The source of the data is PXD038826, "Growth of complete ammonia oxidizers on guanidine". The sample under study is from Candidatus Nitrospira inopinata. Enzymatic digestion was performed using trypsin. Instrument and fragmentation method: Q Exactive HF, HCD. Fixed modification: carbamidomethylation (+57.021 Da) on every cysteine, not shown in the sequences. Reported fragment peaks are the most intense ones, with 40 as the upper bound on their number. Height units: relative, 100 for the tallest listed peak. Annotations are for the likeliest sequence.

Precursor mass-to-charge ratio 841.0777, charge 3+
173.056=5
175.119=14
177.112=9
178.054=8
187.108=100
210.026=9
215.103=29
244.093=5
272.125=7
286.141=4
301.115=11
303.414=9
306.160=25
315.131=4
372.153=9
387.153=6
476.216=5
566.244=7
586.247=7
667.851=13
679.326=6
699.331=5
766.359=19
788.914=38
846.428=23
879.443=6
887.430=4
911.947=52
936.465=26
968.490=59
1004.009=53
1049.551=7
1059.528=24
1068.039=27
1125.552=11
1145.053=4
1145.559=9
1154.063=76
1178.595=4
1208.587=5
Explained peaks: 175.119 [y1+]; 306.160 [y2+]; 566.244 [y4+]; 679.326 [y5+]; 766.359 [y6+]; 879.443 [y7+]; 936.465 [y8+]; 1049.551 [y9+]; 1178.595 [y10+]; 667.851 [y11++]; 788.914 [y13++]; 846.428 [y14++]; 911.947 [y15++]; 968.490 [y16++]; 1004.009 [y17++]; 1068.039 [y18++]; 1125.552 [y19++]; 1154.063 [y20++]; 215.103 [b2+]; 272.125 [b3+]; 387.153 [b4+]; 586.247 [b6+]; 699.331 [b7+]; 1059.528 [y18-NH3++]; 1145.053 [y20-H2O++]; 1145.559 [y20-NH3++]; 187.108 [a2+]; 173.056 [int GD]; 244.093 [int DQ]; 301.115 [int GDQ]; 315.131 [int DQA]; 372.153 [int GDQA]
Proposed peptide: DVGDQALMDLERELGISLMEMR (near certain)
Calculated monoisotopic mass: 2520.2022 Da
Share of listed intensity explained: 93%
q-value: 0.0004
Source protein: DnaK suppressor protein (Modular protein) (dksA, A0A0S4L0A7)
Location: 102-123
Residues whose order the peaks leave open: D1-V2, L10-E11, M19-E20